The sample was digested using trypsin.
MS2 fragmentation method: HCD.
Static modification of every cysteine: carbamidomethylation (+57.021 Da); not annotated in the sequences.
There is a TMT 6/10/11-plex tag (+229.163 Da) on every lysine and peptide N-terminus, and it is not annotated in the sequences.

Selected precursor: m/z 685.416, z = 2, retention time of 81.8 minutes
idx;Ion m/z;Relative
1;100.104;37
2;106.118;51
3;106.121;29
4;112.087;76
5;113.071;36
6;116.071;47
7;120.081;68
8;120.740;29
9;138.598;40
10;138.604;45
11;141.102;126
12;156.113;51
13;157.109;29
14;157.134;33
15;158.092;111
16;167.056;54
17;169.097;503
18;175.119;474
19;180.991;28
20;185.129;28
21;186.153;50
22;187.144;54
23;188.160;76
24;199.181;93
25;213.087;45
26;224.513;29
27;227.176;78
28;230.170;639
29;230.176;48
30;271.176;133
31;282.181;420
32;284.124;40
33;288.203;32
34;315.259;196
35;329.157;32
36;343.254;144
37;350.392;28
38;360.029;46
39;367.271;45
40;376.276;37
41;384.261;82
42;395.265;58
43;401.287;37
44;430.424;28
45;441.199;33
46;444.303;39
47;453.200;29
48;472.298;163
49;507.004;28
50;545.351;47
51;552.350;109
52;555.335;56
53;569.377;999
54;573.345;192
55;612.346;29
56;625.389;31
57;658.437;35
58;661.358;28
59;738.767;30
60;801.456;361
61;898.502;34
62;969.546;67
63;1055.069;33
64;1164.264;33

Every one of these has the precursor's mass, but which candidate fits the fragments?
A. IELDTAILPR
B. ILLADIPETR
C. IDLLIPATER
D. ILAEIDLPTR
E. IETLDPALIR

Choice E (IETLDPALIR). Counting the matched b and y ions gives 5 for A, 2 for B, 2 for C, 2 for D and 10 for E.

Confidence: 99%
Fragment ions:
| m/z | ion |
|---|---|
| 112.087 | immonium R-NH3 |
| 141.102 | int PA-CO |
| 157.109 | y1-H2O |
| 157.134 | int AL-CO |
| 158.092 | y1-NH3 |
| 169.097 | int PA |
| 175.119 | y1 |
| 185.129 | int AL |
| 199.181 | int LI-CO |
| 213.087 | int DP |
| 227.176 | int LI |
| 230.170 | whole tag |
| 271.176 | y2-NH3 |
| 282.181 | int PAL |
| 284.124 | int DPA |
| 288.203 | y2 |
| 315.259 | a1 |
| 343.254 | b1 |
| 384.261 | y3-NH3 |
| 395.265 | int PALI |
| 401.287 | y3 |
| 444.303 | a2 |
| 472.298 | b2 |
| 545.351 | a3 |
| 552.350 | y5-NH3 |
| 555.335 | b3-H2O |
| 569.377 | y5 |
| 573.345 | b3 |
| 801.456 | b5 |
| 898.502 | b6 |
| 969.546 | b7 |